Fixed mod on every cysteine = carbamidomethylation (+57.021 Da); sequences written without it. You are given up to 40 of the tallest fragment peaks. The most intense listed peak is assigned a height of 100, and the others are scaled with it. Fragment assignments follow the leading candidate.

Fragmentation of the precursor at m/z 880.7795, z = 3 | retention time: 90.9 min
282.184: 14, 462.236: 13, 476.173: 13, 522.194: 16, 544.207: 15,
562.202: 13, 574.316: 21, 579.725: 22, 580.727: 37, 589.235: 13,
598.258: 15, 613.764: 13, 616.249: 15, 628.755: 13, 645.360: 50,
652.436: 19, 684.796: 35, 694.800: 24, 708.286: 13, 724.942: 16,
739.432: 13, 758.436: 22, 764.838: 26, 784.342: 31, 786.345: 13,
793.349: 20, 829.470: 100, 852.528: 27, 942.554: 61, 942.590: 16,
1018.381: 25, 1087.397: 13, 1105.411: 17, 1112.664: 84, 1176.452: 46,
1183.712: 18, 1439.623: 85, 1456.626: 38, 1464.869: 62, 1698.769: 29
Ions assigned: 574.32 -> y5 | 645.36 -> y6 | 758.44 -> y7 | 829.47 -> y8 | 942.55 -> y9 | 1112.66 -> y11 | 1183.71 -> y12 | 1464.87 -> y15 | 1018.38 -> b10 | 1105.41 -> b11 | 1176.45 -> b12 | 764.84 -> b16^2 | 793.35 -> b17^2 | 1698.77 -> b18 | 1087.40 -> b11-H2O | 544.21 -> b11-H2O^2 | 579.73 -> b12-H2O^2 | 684.80 -> b14-H2O^2 | 1439.62 -> b15-H2O | 784.34 -> b17-H2O^2
Interpretation: CTDSHTGTSASAPLAAGIIALALEANK (fairly confident, 90%)
Elemental formula: C111H186N32O40S; Theoretical neutral mass: 2639.3225 Da; Precursor error: -2.2 ppm; Bond coverage: 11 of 26; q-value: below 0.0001; Measured neutral mass: 2639.317 Da

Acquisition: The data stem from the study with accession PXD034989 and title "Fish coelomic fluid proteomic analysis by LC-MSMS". Proteolytic enzyme: trypsin. Instrument = timsTOF Pro.